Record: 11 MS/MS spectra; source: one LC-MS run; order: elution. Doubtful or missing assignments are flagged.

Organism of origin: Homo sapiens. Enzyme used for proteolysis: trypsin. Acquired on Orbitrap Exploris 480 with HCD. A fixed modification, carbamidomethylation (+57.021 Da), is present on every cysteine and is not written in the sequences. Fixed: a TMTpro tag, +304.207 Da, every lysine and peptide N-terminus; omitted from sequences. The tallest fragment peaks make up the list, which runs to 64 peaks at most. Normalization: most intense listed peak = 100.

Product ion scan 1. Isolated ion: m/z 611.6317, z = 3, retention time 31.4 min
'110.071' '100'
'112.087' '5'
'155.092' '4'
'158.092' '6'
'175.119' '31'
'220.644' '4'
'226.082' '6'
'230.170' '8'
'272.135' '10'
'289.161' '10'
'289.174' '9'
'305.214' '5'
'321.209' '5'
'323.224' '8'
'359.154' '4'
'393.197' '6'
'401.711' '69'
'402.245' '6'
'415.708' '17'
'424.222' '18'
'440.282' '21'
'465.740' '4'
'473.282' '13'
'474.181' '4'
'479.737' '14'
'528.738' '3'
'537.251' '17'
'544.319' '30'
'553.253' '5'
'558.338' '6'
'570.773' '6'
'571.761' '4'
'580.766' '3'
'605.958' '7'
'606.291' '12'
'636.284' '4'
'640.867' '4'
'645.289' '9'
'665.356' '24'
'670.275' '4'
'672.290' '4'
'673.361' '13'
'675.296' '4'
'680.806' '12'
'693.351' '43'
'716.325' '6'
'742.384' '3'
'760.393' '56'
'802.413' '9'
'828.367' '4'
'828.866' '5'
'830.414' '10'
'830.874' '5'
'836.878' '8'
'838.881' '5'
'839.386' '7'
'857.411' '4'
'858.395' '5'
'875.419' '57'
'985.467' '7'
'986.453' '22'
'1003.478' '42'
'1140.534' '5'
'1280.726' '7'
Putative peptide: Q(-17.03)NYHQDSEAAINR
Reliability: 0.45
Competing matches: QN(-17.03)YHQDSEAAINR - 0.30; something else - 0.25
Fragment assignments (first sequence):
- 110.071: immonium H
- 112.087: immonium R-NH3
- 158.092: y1-NH3
- 175.119: y1
- 272.135: y2-NH3
- 289.161: y2
- 305.214: intact tag
- 359.154: internal SEAA
- 402.245: y3
- 415.708: b4++
- 473.282: y4
- 479.737: b5++
- 528.738: b6-NH3++
- 537.251: b6++
- 544.319: y5
- 570.773: y10++
- 571.761: b7-H2O++
- 580.766: b7++
- 605.958: p-NH3+++
- 606.291: p-NH3+++ M+1
- 636.284: b8-H2O++
- 645.289: b8++
- 665.356: a3
- 672.290: b9-NH3++
- 673.361: y6
- 680.806: b9++
- 693.351: b3
- 716.325: b10++
- 742.384: y7-H2O
- 760.393: y7
- 802.413: a4
- 830.414: b4
- 857.411: y8-H2O
- 858.395: y8-NH3
- 875.419: y8
- 985.467: y9-H2O
- 986.453: y9-NH3
- 1003.478: y9
- 1140.534: y10

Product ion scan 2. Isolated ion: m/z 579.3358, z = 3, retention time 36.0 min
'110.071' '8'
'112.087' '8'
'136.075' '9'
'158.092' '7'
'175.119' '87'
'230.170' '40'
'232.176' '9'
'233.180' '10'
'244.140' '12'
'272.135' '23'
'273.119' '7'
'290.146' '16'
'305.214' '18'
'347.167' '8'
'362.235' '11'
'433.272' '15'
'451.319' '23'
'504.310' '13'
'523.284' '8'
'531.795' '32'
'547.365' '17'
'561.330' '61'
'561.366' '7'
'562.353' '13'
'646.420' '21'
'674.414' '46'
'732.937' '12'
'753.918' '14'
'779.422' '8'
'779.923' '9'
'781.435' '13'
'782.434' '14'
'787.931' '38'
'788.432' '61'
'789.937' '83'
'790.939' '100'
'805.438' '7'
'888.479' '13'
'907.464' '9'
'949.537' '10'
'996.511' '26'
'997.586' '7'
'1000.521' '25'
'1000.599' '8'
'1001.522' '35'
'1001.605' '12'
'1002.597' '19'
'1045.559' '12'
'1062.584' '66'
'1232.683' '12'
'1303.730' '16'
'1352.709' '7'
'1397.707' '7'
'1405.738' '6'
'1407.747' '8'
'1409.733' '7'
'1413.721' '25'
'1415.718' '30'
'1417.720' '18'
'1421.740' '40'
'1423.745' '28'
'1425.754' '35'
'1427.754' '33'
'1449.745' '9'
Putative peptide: GAAGLP(+15.99)GP(+15.99)KGDR
Reliability: 0.75
Competing matches: something else - 0.25
Fragment assignments:
- 112.087: immonium R-NH3
- 158.092: y1-NH3
- 175.119: y1
- 272.135: y2-H2O
- 273.119: y2-NH3
- 290.146: y2
- 305.214: intact tag
- 347.167: y3
- 362.235: b1
- 433.272: b2
- 504.310: b3
- 523.284: y7-NH3++
- 531.795: y7++
- 561.330: b4
- 646.420: a5
- 674.414: b5
- 888.479: internal P(+15.99)GP(+15.99)KGD
- 949.537: y6
- 1045.559: y7-NH3
- 1062.584: y7
- 1232.683: y9
- 1303.730: y10

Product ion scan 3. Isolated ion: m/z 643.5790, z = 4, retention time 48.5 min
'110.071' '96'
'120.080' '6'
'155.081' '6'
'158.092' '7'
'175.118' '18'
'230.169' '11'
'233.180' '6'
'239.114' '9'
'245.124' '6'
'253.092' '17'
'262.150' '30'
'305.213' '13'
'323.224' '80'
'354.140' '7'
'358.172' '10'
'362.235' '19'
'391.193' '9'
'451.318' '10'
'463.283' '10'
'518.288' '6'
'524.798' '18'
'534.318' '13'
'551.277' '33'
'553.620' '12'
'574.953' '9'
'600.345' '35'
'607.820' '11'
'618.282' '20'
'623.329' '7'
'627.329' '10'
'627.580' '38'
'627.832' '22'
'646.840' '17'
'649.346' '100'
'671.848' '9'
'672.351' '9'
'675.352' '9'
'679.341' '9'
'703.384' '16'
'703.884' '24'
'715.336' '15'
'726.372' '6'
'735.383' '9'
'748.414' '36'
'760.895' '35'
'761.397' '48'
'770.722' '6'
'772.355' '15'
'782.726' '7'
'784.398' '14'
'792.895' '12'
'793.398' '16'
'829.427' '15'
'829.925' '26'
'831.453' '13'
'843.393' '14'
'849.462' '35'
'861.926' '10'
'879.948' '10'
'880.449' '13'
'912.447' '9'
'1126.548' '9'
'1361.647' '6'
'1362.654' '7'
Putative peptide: GTADVTHDLQEM(+15.99)KEESR selected as M+1
Reliability: 0.99
Theoretical neutral mass: 2569.2939 Da; Protein match: Solute carrier family 2, facilitated glucose transporter member 1 (SLC2A1, P11166); Protein positions: 233-249
Fragment assignments:
- 110.071: immonium H
- 158.092: y1-NH3
- 175.118: y1
- 239.114: internal TH
- 245.124: y2-NH3
- 253.092: internal HD
- 262.150: y2
- 305.213: intact tag
- 354.140: internal THD
- 362.235: b1
- 391.193: y3
- 463.283: b2
- 534.318: b3
- 551.277: b8++
- 607.820: b9++
- 627.329: p-CH4SO++++
- 627.580: p-CH4SO++++ M+1
- 627.832: p-CH4SO++++ M+2
- 649.346: b4
- 671.848: b10++
- 672.351: b10++ M+1
- 703.384: y9-CH4SO++
- 703.884: y9-CH4SO++ M+1
- 726.372: y9-H2O++
- 735.383: y9++
- 748.414: b5
- 760.895: y10-CH4SO++
- 761.397: y10-CH4SO++ M+1
- 792.895: y10++
- 793.398: y10++ M+1
- 831.453: b6-H2O
- 849.462: b6

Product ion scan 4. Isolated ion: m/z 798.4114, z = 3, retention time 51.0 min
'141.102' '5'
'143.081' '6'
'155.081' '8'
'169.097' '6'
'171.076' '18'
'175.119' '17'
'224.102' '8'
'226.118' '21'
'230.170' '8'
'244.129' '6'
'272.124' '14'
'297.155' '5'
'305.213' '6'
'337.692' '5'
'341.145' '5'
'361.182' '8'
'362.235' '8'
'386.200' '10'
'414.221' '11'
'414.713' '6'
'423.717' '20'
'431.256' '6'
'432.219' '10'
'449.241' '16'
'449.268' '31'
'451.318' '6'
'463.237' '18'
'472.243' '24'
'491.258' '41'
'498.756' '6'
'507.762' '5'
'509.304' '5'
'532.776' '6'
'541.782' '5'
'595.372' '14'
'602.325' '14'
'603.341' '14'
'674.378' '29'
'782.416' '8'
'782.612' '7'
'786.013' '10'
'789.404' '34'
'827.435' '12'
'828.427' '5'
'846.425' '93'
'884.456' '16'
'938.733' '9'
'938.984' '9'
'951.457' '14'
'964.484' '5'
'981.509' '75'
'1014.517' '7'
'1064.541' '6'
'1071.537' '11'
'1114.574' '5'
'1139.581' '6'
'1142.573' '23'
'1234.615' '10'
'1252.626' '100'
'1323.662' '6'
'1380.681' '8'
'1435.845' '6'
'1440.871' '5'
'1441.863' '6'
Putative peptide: GSPGADGPAGAPGTP(+15.99)GPQGIAGQR
Reliability: 0.20
Competing matches: GSPGADGPAGAP(+15.99)GTPGPQGIAGQR - 0.15; something else - 0.65
Fragment assignments (first sequence):
- 175.119: y1
- 226.118: internal PGA
- 272.124: internal GTP(+15.99)
- 297.155: internal PAGA
- 305.213: intact tag
- 341.145: internal PGAD
- 362.235: b1
- 431.256: b2-H2O
- 449.268: b2
- 603.341: b4
- 674.378: b5
- 789.404: b6
- 846.425: b7
- 1014.517: b9
- 1071.537: b10
- 1114.574: a11
- 1142.573: b11
- 1234.615: y13-NH3

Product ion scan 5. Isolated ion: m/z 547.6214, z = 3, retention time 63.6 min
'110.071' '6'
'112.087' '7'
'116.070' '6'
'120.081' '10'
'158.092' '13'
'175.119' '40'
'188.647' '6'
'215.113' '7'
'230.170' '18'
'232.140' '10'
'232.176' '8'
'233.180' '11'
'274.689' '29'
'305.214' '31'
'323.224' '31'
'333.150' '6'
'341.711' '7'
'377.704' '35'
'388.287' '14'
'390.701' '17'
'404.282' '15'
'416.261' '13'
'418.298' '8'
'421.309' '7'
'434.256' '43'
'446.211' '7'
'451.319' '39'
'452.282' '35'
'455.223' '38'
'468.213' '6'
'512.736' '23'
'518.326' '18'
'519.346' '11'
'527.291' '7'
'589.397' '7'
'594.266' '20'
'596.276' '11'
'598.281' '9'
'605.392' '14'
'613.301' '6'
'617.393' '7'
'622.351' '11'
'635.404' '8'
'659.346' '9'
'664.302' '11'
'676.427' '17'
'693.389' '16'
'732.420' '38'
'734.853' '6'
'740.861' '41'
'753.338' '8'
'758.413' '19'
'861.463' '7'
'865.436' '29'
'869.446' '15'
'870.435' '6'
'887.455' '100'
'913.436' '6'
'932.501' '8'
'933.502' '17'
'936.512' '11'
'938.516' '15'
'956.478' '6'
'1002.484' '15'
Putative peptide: no reliable match

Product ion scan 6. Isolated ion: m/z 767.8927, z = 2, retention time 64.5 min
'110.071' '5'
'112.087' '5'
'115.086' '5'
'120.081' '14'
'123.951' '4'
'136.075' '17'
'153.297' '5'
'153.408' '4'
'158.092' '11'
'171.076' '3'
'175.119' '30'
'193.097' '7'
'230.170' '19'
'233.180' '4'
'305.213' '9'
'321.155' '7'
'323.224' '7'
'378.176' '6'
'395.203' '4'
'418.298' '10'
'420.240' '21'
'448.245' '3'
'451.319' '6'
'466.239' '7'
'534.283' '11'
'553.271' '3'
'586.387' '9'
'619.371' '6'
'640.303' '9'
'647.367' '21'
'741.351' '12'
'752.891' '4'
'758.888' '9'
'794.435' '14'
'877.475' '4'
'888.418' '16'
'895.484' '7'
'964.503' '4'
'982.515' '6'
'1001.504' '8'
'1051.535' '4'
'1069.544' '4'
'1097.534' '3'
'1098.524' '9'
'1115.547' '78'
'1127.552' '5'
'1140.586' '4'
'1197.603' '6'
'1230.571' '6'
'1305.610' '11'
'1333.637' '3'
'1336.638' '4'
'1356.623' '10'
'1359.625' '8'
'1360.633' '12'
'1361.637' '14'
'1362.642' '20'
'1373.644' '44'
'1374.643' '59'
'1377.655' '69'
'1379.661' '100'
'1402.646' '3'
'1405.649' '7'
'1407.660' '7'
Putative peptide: N(+0.98)NLFTSSAGYR
Reliability: 0.99
Theoretical neutral mass: 1533.7748 Da; Protein match: Collagen alpha-3(VI) chain (COL6A3, P12111); Protein positions: 534-544
Fragment assignments:
- 112.087: immonium R-NH3
- 120.081: immonium F
- 136.075: immonium Y
- 158.092: y1-NH3
- 175.119: y1
- 305.213: intact tag
- 321.155: y2-NH3
- 378.176: y3-NH3
- 395.203: y3
- 420.240: b1
- 466.239: y4
- 534.283: b2
- 553.271: y5
- 619.371: a3
- 640.303: y6
- 647.367: b3
- 741.351: y7
- 758.888: p-H2O++
- 794.435: b4
- 877.475: b5-H2O
- 888.418: y8
- 895.484: b5
- 964.503: b6-H2O
- 982.515: b6
- 1001.504: y9
- 1051.535: b7-H2O
- 1069.544: b7
- 1097.534: y10-H2O
- 1098.524: y10-NH3
- 1115.547: y10
- 1140.586: b8
- 1197.603: b9

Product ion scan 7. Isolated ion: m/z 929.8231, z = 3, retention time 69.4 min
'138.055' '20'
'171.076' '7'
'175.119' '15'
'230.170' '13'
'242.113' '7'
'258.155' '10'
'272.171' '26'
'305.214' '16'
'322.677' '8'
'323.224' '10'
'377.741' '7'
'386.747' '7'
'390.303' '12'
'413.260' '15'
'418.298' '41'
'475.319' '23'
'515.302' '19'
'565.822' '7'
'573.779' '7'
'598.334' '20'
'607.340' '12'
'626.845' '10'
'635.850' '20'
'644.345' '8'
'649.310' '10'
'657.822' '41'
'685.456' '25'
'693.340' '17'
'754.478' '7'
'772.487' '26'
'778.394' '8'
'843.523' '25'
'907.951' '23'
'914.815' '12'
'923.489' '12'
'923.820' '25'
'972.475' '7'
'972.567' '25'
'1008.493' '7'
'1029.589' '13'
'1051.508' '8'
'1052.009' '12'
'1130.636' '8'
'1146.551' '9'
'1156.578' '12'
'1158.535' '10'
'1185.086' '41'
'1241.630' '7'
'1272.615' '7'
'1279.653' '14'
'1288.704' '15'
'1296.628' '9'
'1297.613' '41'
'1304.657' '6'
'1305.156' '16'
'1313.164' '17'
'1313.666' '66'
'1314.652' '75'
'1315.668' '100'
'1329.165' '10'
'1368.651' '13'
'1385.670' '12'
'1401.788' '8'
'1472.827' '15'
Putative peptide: LGPLSAEGTTGLAPAGQTSEESRPR selected as M+1
Reliability: 0.99
Theoretical neutral mass: 2785.4531 Da
Fragment assignments:
- 175.119: y1
- 258.155: y4++
- 272.171: y2
- 305.214: intact tag
- 322.677: y5++
- 390.303: a1
- 418.298: b1
- 475.319: b2
- 515.302: y4
- 573.779: y10++
- 644.345: y5
- 649.310: y12-NH3++
- 657.822: y12++
- 685.456: b4
- 693.340: y13++
- 754.478: b5-H2O
- 772.487: b5
- 778.394: y15++
- 843.523: b6
- 907.951: y18++
- 923.489: p-H2O+++
- 923.820: p-NH3+++
- 972.475: y19++
- 972.567: b7
- 1029.589: b8
- 1051.508: y21++
- 1052.009: y21++ M+1
- 1130.636: b9
- 1146.551: y10
- 1156.578: y23++
- 1185.086: y24++
- 1288.704: b11
- 1296.628: y12-H2O
- 1297.613: y12-NH3
- 1368.651: y13-NH3
- 1385.670: y13
- 1401.788: b12
- 1472.827: b13

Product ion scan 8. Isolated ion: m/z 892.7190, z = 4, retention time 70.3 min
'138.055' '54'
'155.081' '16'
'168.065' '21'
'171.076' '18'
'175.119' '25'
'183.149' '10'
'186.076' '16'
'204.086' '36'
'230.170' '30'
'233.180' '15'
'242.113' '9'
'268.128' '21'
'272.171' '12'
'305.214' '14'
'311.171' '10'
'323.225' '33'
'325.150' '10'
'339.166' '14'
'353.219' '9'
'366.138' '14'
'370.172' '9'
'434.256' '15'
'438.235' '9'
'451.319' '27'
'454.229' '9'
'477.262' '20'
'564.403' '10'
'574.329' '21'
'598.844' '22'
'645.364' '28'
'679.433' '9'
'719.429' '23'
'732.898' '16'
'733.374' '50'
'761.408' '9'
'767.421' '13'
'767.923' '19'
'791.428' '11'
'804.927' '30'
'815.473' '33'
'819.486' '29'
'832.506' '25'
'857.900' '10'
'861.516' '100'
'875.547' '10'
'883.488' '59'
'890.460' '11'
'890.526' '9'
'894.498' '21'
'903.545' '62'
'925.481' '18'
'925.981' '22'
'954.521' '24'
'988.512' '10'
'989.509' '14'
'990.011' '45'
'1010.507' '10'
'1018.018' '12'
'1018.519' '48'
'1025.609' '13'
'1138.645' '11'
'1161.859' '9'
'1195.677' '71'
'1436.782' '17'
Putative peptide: GDAGQP(+15.99)GEKGSP(+15.99)GAQGPP(+15.99)GAP(+15.99)GPLGIAGITGAR
Reliability: 0.70
Competing matches: something else - 0.30
Fragment assignments:
- 175.119: y1
- 242.113: internal P(+15.99)GA
- 268.128: internal GPP(+15.99)
- 305.214: intact tag
- 325.150: internal GPP(+15.99)G
- 339.166: internal PP(+15.99)GA
- 370.172: internal AGQP(+15.99)
- 438.235: internal P(+15.99)GPLG
- 477.262: b2
- 574.329: y6
- 645.364: y7
- 732.898: b9++
- 733.374: b5
- 761.408: b10++
- 767.421: y17++
- 767.923: y17++ M+1
- 804.927: b11++
- 815.473: y9
- 925.481: b14++
- 925.981: b14++ M+1
- 988.512: y29+++
- 989.509: b15++
- 1018.018: b16++
- 1025.609: y11
- 1195.677: y13
- 1436.782: y16

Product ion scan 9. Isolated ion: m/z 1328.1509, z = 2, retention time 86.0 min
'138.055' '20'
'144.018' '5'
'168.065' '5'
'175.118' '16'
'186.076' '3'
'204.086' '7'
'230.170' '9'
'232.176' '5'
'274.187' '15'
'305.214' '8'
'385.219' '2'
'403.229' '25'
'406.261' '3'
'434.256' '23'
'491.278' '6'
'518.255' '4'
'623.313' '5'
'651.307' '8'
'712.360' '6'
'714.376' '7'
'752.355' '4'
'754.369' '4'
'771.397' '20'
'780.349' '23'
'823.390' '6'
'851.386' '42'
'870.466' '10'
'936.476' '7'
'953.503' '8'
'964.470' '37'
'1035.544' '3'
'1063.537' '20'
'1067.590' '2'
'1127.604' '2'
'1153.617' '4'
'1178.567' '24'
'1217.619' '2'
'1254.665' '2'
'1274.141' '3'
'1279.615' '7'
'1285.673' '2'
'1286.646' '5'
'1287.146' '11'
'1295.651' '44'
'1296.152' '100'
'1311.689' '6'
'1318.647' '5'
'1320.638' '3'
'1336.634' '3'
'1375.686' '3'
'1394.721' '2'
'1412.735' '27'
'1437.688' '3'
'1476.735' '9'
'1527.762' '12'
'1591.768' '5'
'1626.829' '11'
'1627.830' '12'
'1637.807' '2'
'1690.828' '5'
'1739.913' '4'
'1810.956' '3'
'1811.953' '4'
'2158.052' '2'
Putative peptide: EGCEAIVDTGTSLM(+15.99)VGPVDEVR selected as M+1
Reliability: 0.99
Theoretical neutral mass: 2653.2900 Da; Protein match: Cathepsin D (CTSD, P07339); Protein positions: 288-309
Fragment assignments:
- 175.118: y1
- 274.187: y2
- 305.214: intact tag
- 385.219: y3-H2O
- 403.229: y3
- 406.261: a1
- 434.256: b1
- 491.278: b2
- 518.255: y4
- 623.313: a3
- 651.307: b3
- 714.376: y6
- 752.355: a4
- 754.369: y7-NH3
- 771.397: y7
- 780.349: b4
- 823.390: a5
- 851.386: b5
- 870.466: y8
- 936.476: a6
- 953.503: y9-CH4SO
- 964.470: b6
- 1035.544: a7
- 1063.537: b7
- 1153.617: y11-CH4SO
- 1178.567: b8
- 1217.619: y11
- 1254.665: y12-CH4SO
- 1279.615: b9
- 1295.651: p-CH4SO++
- 1296.152: p-CH4SO++ M+1
- 1311.689: y13-CH4SO
- 1336.634: b10
- 1375.686: y13
- 1412.735: y14-CH4SO
- 1437.688: b11
- 1476.735: y14
- 1527.762: y15-CH4SO
- 1591.768: y15
- 1626.829: y16-CH4SO
- 1627.830: y16-CH4SO M+1
- 1637.807: b13
- 1690.828: y16
- 1739.913: y17-CH4SO
- 1810.956: y18-CH4SO
- 1811.953: y18-CH4SO M+1

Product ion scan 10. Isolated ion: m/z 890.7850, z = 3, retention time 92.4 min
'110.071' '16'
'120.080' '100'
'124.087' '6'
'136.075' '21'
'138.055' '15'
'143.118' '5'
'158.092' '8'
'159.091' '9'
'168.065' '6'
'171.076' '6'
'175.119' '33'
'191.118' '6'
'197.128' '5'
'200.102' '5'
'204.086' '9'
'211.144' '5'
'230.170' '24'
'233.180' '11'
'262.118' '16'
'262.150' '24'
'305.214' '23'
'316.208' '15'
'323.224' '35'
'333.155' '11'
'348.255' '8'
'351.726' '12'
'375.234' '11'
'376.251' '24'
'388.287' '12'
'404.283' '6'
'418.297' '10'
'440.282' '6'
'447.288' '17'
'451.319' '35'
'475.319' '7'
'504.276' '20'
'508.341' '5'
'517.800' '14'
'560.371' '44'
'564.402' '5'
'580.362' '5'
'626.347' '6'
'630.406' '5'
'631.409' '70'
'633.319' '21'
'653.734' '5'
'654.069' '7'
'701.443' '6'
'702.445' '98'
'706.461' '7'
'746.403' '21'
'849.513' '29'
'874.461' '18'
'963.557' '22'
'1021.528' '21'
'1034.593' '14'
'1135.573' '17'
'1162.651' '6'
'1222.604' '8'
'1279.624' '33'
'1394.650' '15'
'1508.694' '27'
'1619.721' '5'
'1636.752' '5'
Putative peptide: AALAAFNAQNN(+0.98)GSNFQLEEISR
Reliability: 0.90
Theoretical neutral mass: 2669.3370 Da; Protein match: Alpha-2-HS-glycoprotein (AHSG, P02765); Protein positions: 166-187
Fragment assignments:
- 120.080: immonium F
- 158.092: y1-NH3
- 175.119: y1
- 200.102: internal AQ
- 262.118: internal FN
- 262.150: y2
- 305.214: intact tag
- 333.155: internal AFN
- 348.255: a1
- 375.234: y3
- 376.251: b1
- 447.288: b2
- 504.276: y4
- 560.371: b3
- 631.409: b4
- 633.319: y5
- 702.445: b5
- 746.403: y6
- 849.513: b6
- 874.461: y7
- 963.557: b7
- 1021.528: y8
- 1034.593: b8
- 1135.573: y9
- 1162.651: b9
- 1222.604: y10
- 1279.624: y11
- 1394.650: y12
- 1508.694: y13
- 1619.721: y14-NH3
- 1636.752: y14

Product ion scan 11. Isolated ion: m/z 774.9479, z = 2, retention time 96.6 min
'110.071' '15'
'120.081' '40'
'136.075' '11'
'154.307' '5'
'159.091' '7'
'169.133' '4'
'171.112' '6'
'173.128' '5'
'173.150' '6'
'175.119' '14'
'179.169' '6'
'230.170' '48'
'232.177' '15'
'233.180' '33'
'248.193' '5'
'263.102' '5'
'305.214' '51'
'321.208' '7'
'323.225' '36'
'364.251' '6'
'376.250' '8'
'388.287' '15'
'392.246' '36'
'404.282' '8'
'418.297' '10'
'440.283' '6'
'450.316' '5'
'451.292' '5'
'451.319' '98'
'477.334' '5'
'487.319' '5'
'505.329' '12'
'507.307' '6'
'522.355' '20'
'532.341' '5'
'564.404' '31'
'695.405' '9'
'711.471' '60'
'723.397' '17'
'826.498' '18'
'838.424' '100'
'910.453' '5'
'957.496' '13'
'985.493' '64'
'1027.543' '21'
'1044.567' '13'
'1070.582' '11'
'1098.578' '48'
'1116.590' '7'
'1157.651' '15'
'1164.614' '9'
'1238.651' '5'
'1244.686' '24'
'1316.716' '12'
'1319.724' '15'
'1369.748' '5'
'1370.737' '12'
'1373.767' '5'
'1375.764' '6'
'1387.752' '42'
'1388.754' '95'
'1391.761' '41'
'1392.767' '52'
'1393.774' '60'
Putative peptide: SLW(+31.99)DFLK
Reliability: 0.90
Theoretical neutral mass: 1547.8845 Da; Protein match: Apolipoprotein B-100 (APOB, P04114); Protein positions: 3683-3689
Fragment assignments:
- 120.081: immonium F
- 159.091: immonium W
- 263.102: internal DF
- 305.214: intact tag
- 364.251: a1
- 392.246: b1
- 451.319: y1
- 477.334: a2
- 487.319: b2-H2O
- 505.329: b2
- 564.404: y2
- 695.405: a3
- 711.471: y3
- 723.397: b3
- 826.498: y4
- 838.424: b4
- 957.496: a5
- 985.493: b5
- 1027.543: y5-NH3
- 1044.567: y5
- 1070.582: a6
- 1098.578: b6
- 1157.651: y6